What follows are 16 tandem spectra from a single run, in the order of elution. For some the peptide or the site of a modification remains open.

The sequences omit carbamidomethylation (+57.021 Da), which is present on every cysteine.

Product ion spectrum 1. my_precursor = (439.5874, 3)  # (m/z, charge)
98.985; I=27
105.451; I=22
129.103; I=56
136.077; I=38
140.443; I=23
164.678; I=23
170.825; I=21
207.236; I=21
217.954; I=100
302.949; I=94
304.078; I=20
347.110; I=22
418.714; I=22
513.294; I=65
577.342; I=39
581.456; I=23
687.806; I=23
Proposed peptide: not identified
Observed mass: 1315.740 Da

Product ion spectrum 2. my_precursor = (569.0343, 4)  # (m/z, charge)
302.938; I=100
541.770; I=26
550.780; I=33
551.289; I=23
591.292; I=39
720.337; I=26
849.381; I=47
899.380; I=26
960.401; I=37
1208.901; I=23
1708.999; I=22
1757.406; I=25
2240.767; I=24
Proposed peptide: ETDQKKEAVAPVQEESDLEK (0.60)
Observed mass: 2272.108 Da
Peak assignments:
541.770  b10-H2O++
550.780  b10++
591.292  y5+
720.337  y6+
849.381  y7+
960.401  y8-NH3+

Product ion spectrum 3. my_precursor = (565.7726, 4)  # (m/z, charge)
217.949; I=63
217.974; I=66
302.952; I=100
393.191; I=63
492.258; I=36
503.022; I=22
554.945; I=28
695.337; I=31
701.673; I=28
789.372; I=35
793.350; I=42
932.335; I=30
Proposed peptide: SASETHHLLKEAYGDEVMSR (0.60)
Observed mass: 2259.061 Da
Peak assignments:
393.191  y3+
492.258  y4+
793.350  y7+

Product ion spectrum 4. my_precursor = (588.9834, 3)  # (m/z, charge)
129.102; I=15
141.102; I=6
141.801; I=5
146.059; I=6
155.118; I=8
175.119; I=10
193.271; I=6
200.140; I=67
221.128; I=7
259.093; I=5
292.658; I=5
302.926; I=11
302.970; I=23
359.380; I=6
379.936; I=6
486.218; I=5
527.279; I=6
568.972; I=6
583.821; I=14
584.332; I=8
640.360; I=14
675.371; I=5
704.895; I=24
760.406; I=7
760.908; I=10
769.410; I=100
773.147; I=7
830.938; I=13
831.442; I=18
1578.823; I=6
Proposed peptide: NIEEILTARGEQVHR (0.90)
Share of listed intensity explained: 61%
Observed mass: 1763.928 Da
Peak assignments:
175.119  y1+
200.140  a2+
259.093  internal EE
486.218  b4+
527.279  y9++
583.821  y10++
640.360  y11++
704.895  y12++
760.406  y13-H2O++
760.908  y13-NH3++
769.410  y13++

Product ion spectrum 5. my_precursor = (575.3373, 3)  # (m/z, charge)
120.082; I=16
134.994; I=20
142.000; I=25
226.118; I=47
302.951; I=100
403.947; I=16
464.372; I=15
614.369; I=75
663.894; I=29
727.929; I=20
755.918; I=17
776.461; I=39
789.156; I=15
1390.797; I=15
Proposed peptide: ATPQVPVLRGPPAPAPR (0.90)
Share of listed intensity explained: 36%
Observed mass: 1722.990 Da
Peak assignments:
614.369  y12++
663.894  y13++
727.929  y14++
776.461  y15++

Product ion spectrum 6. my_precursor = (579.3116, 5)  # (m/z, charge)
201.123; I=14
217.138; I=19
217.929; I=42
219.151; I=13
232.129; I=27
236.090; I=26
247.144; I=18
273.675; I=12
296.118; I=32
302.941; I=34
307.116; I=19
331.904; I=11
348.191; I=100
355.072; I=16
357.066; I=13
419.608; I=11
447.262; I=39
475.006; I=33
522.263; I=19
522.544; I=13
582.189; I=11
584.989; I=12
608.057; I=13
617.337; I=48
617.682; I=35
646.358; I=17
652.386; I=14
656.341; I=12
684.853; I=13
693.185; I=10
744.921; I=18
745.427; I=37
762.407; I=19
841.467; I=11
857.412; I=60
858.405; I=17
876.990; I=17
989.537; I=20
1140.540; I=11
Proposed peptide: SVRPTDSNVSPAISIHEIGAVGATKTER (0.90)
Share of listed intensity explained: 27%
Observed mass: 2891.522 Da
Peak assignments:
522.263  b10++
584.989  y17+++
617.337  y18+++
646.358  y19+++
656.341  b6+
684.853  y13++
762.407  y7+
841.467  y16++
857.412  b8+
876.990  y17++
989.537  y10+

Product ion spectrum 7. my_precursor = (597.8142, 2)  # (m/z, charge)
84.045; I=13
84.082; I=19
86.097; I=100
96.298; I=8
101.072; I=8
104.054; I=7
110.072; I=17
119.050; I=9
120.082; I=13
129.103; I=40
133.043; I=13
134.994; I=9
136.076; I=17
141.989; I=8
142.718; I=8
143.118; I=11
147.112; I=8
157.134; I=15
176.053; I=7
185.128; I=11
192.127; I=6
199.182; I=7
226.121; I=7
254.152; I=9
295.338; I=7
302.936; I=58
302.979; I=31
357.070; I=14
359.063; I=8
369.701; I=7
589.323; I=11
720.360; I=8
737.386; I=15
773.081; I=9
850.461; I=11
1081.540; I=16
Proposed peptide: IACLDFSLQK (0.80)
Observed mass: 1193.614 Da
Peak assignments:
84.045  imm(Q-NH3)
84.082  imm(K-NH3)
86.097  imm(L/I)
101.072  imm(Q)
120.082  imm(F)
129.103  y1-H2O+
133.043  imm(C(cam))
147.112  y1+
157.134  a2+
185.128  b2+
720.360  y6-NH3+
737.386  y6+
850.461  y7+
1081.540  y9+

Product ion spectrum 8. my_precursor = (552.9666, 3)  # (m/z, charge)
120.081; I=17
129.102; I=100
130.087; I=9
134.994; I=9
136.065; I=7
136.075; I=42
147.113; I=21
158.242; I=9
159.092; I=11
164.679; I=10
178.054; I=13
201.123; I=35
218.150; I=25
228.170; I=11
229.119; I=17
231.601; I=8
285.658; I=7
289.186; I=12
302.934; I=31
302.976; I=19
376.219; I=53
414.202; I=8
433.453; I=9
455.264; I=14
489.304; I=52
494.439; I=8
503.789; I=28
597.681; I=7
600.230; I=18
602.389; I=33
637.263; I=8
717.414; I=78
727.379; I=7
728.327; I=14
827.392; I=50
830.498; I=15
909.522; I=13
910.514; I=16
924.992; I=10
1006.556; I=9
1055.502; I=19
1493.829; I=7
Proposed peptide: VKYGYTDIDLLSAAK (0.99)
Share of listed intensity explained: 65%
Observed mass: 1655.878 Da
Peak assignments:
129.102  y1-H2O+
130.087  y1-NH3+
136.075  imm(Y)
147.113  y1+
201.123  y2-NH3+
218.150  y2+
228.170  b2+
229.119  internal DI
289.186  y3+
376.219  y4+
414.202  b7++
489.304  y5+
602.389  y6+
717.414  y7+
827.392  b7+
830.498  y8+
1055.502  b9+

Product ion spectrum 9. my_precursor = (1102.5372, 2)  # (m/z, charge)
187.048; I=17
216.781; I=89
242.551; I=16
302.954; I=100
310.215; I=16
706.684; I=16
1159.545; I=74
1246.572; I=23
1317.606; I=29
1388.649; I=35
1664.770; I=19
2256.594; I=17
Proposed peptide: NQPTVYIAASPPNTDELMSR (0.90)
Share of listed intensity explained: 40%
Observed mass: 2203.060 Da
Peak assignments:
1159.545  y10+
1246.572  y11+
1317.606  y12+
1388.649  y13+
1664.770  y15+

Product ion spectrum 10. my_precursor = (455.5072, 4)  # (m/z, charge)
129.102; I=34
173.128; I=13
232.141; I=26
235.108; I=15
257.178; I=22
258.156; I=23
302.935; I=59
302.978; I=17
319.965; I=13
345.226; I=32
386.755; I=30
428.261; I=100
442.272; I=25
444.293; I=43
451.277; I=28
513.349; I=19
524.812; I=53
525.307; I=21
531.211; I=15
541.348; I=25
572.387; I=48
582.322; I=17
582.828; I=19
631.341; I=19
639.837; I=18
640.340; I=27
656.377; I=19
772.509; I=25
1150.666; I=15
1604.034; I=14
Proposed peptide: TRLGLDDFESLKVIGR (0.99)
Share of listed intensity explained: 69%
Observed mass: 1818.000 Da
Peak assignments:
232.141  y2+
258.156  b2+
345.226  y3+
386.755  y7++
428.261  b4+
442.272  y8-H2O++
444.293  y4+
451.277  y8++
513.349  a5+
524.812  y9++
541.348  b5+
572.387  y5+
582.322  y10++
582.828  y10++ iso1
639.837  y11++
640.340  y11++ iso1
656.377  b6+
772.509  y7+

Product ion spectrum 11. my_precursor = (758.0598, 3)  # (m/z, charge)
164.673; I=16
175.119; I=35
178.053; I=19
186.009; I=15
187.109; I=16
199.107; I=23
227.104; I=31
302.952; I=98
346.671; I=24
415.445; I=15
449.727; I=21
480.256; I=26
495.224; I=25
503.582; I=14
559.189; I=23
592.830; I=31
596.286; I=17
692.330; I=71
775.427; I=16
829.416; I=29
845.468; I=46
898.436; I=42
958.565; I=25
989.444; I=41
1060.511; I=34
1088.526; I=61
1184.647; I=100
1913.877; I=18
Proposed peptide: VSSGRDLNCVPEIADTLGAVAK (0.90)
Share of listed intensity explained: 46%
Observed mass: 2271.158 Da
Peak assignments:
187.109  b2+
199.107  internal PE-CO
227.104  internal PE
495.224  b9++
592.830  y12++
829.416  b8+
845.468  y9+
958.565  y10+
989.444  b9+
1088.526  b10+
1184.647  y12+

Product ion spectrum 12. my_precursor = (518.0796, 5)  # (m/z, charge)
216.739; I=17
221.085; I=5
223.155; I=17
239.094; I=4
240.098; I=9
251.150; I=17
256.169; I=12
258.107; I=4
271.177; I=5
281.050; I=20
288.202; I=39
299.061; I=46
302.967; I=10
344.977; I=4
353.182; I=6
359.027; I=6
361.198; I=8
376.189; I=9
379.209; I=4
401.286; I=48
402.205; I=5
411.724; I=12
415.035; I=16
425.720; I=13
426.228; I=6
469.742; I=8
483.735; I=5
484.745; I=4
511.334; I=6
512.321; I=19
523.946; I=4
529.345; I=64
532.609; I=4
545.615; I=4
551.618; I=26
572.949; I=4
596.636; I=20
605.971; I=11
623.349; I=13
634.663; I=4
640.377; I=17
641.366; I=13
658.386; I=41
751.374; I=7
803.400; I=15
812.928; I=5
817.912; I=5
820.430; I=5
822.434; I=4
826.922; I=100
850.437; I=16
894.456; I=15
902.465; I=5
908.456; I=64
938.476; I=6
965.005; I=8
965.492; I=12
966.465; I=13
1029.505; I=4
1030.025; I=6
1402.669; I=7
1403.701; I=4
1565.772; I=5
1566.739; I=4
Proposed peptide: HIQKEDVPSERYLGYLEQLLR (0.99)
Share of listed intensity explained: 63%
Observed mass: 2585.362 Da
Peak assignments:
223.155  a2+
240.098  internal EQ-H2O
251.150  b2+
258.107  internal EQ
271.177  y2-NH3+
288.202  y2+
361.198  b3-H2O+
376.189  b6++
379.209  b3+
401.286  y3+
425.720  b7++
511.334  y4-H2O+
512.321  y4-NH3+
529.345  y4+
532.609  b13+++
551.618  b14+++
605.971  b15+++
640.377  y5-H2O+
641.366  y5-NH3+
658.386  y5+
751.374  b6+
817.912  b14-H2O++
826.922  b14++
850.437  b7+
908.456  b15++
965.005  b16++
1029.505  b17++

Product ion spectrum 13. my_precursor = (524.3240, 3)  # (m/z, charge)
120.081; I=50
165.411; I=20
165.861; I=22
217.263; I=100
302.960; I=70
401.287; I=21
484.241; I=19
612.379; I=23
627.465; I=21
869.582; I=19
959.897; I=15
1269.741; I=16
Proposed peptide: ISFPEKELLLLIR (0.90)
Share of listed intensity explained: 39%
Observed mass: 1569.950 Da
Peak assignments:
120.081  imm(F)
401.287  y3+
484.241  internal PEKE
612.379  y10++
627.465  y5+
869.582  y7+

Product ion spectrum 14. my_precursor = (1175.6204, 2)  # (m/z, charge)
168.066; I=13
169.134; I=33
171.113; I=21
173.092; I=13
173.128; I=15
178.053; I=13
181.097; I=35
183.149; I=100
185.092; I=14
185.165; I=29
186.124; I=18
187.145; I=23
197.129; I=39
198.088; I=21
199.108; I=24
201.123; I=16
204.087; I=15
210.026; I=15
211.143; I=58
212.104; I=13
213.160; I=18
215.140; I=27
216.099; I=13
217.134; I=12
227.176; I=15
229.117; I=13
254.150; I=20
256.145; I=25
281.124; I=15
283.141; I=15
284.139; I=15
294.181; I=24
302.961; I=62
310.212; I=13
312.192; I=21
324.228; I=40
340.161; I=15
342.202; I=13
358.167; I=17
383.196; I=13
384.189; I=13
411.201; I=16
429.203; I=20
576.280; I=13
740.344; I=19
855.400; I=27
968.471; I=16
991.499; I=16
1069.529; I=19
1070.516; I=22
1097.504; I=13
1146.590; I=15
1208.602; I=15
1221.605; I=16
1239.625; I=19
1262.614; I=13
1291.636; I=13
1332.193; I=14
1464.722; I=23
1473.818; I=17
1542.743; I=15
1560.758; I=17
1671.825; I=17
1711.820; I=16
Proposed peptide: no reliable match
Observed mass: 2349.226 Da

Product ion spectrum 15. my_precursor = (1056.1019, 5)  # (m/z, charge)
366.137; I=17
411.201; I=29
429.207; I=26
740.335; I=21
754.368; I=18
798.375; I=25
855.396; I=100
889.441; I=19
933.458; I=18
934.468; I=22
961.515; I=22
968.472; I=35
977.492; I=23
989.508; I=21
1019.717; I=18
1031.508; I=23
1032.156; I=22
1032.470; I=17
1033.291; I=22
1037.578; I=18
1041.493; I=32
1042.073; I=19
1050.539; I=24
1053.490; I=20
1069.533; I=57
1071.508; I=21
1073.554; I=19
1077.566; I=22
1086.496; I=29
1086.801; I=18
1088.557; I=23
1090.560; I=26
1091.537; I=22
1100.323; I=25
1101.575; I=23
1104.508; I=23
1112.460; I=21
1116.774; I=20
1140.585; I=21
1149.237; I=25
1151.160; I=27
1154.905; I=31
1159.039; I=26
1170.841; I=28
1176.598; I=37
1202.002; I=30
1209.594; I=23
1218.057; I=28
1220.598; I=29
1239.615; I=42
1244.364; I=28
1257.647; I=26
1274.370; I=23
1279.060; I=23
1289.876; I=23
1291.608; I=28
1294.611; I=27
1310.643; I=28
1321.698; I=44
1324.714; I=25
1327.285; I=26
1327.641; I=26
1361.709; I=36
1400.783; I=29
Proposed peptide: not identified
Observed mass: 5275.473 Da

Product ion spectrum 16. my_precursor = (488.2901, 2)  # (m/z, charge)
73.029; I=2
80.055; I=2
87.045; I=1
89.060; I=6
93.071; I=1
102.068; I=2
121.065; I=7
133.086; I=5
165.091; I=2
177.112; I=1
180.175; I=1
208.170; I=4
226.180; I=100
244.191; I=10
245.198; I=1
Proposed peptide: not identified
Observed mass: 974.566 Da

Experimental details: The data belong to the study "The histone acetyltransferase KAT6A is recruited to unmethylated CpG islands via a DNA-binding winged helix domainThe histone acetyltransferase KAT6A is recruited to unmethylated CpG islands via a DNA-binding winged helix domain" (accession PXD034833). Taxonomy: Homo sapiens. Experimental condition: strain: HEK293; material: cells; extract: FLAG immunoprecipitation. Digested with trypsin. Spectra were acquired by HCD fragmentation; the instrument was Q Exactive HF.